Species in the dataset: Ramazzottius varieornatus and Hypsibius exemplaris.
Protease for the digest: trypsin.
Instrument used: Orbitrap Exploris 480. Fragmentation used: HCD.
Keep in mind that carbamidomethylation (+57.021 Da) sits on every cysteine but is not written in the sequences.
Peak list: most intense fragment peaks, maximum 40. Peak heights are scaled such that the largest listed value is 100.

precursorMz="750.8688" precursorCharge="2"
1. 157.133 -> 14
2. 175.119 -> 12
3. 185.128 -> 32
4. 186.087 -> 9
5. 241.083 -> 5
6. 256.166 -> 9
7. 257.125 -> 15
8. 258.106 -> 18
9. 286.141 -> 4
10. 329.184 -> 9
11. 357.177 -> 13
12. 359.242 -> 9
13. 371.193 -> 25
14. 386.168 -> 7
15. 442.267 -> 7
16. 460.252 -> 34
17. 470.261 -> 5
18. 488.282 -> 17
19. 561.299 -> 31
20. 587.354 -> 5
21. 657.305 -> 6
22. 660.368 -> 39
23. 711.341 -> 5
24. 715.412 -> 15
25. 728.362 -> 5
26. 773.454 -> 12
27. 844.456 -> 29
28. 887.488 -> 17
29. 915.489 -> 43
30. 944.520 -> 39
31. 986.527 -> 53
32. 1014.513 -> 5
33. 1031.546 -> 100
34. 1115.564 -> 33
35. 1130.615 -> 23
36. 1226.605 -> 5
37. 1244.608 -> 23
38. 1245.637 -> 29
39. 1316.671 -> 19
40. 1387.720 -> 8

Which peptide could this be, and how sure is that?
AGQEEAAEQVEALR
Match confidence: secure, 99%

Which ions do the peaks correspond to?
175.119	y1
359.242	y3
488.282	y4
587.354	y5
715.412	y6
844.456	y7
915.489	y8
986.527	y9
1115.564	y10
1244.608	y11
257.125	b3
386.168	b4
1226.605	y11-H2O
357.177	int(EQV)
Looks chimeric with: IAADVSGNIVTPSTR [z=2] - b2 185.128, b3 256.166, b4 371.193, y4 460.252, b5 470.261, y5 561.299, y6 660.368, b8 728.362, y7 773.454, y9 944.520, y10 1031.546, y11 1130.615, y12 1245.637, y14 1387.720